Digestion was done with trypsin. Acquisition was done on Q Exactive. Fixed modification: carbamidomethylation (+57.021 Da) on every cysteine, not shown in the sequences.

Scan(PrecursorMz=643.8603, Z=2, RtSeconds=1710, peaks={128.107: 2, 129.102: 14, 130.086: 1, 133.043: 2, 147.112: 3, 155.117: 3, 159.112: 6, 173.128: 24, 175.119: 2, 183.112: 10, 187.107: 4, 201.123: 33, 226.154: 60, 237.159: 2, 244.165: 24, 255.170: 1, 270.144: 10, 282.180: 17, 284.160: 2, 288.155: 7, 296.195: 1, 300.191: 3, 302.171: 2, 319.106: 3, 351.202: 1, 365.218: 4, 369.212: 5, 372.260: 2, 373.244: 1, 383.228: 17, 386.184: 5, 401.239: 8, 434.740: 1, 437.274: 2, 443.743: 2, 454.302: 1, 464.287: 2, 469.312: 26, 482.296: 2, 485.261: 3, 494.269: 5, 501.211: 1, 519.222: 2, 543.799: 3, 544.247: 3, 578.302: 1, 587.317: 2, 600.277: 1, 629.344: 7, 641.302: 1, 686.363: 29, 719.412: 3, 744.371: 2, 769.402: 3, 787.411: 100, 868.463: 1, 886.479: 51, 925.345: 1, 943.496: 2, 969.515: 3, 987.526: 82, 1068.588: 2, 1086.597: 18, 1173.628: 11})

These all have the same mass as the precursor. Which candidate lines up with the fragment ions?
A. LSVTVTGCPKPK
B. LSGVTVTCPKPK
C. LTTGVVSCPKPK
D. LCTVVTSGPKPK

Option: A; peptide: LSVTVTGCPKPK. Match counts for b and y ions: 18 for A, 10 for B, 7 for C and 6 for D.

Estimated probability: 99%
Matched peaks: 129.102 = y1-H2O, 130.086 = y1-NH3, 133.043 = C(cam) immonium, 147.112 = y1, 159.112 = internal-SV-CO, 173.128 = a2, 183.112 = b2-H2O, 187.107 = internal-SV, 201.123 = b2, 226.154 = y2-H2O, 244.165 = y2, 270.144 = internal-SVT-H2O, 282.180 = b3-H2O, 284.160 = internal-TVT-H2O, 288.155 = internal-SVT, 300.191 = b3, 302.171 = internal-TVT, 319.106 = internal-TGC, 372.260 = y3, 373.244 = a4, 383.228 = b4-H2O, 386.184 = internal-CPK, 401.239 = b4, 434.740 = y8-H2O++, 443.743 = y8++, 469.312 = y4, 482.296 = b5-H2O, 485.261 = y9-H2O++, 494.269 = y9++, 543.799 = y10++, 587.317 = y11++, 629.344 = y5, 686.363 = y6, 769.402 = y7-H2O, 787.411 = y7, 868.463 = y8-H2O, 886.479 = y8, 969.515 = y9-H2O, 987.526 = y9, 1068.588 = y10-H2O, 1086.597 = y10, 1173.628 = y11